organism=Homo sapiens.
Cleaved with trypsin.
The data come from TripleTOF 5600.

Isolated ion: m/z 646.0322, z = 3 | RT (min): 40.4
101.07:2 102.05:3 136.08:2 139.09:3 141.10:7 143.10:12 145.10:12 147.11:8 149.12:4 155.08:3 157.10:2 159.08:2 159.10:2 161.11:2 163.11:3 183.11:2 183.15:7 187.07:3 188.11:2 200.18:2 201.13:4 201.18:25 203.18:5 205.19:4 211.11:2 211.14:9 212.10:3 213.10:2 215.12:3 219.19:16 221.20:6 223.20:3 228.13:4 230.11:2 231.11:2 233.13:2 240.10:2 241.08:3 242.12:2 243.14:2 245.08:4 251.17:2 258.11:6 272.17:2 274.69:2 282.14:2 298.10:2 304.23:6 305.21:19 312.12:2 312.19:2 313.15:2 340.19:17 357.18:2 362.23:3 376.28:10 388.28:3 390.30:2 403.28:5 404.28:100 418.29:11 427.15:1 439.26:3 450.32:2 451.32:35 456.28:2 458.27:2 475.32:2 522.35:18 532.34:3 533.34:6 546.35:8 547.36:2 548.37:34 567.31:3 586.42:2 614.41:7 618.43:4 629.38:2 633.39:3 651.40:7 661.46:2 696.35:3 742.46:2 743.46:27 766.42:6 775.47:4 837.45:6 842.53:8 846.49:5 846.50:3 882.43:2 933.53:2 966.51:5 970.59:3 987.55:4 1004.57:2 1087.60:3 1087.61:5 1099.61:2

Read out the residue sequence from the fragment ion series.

Precursor m/z = 646.0322, charge = 3+, neutral mass = 1935.075 Da.

y-ion ladder, read starting at the C-terminus, from H2O plus a proton (19.018):
y1 451.32: +432.30 = K(+304.21)
y2 522.35: +71.03 = A
y3 651.40: +129.05 = E
y4 766.42: +115.02 = D
y5 837.45: +71.03 = A
y6 966.51: +129.06 = E
The gap from the last y ion to the whole peptide (MH+) is 969.57, which corresponds to a gap (residues unknown)

From a start of one proton (1.007), the b ions read from the N-terminal end:
b1 404.28: +403.27 = V with the terminal +304.21
b3 614.41: +210.13 = a gap that fits L/I + P (order open)
b4 743.46: +129.05 = E
b5 842.53: +99.07 = V
b6 970.59: +128.06 = Q

That gives [iTRAQ8plex]-V(210.13 Da)EVQEADEAK[iTRAQ8plex]; these steps do not settle the rest.

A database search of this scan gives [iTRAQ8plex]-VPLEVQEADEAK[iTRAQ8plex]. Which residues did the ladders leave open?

PL accounts for the 210.13 gap (calc. 210.137).
Its calculated mass is 1935.077 Da, and the precursor gives 1935.075.

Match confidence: 99%
What each peak is: 101.07 is immonium Q; 102.05 is immonium E; 305.21 is tag ion; 340.19 is int(PLE); 376.28 is a1; 404.28 is b1; 439.26 is int(PLEV); 451.32 is y1; 522.35 is y2; 586.42 is a3; 614.41 is b3; 633.39 is y3-H2O; 651.40 is y3; 696.35 is int(PLEVQE); 743.46 is b4; 766.42 is y4; 837.45 is y5; 842.53 is b5; 966.51 is y6; 970.59 is b6; 1099.61 is b7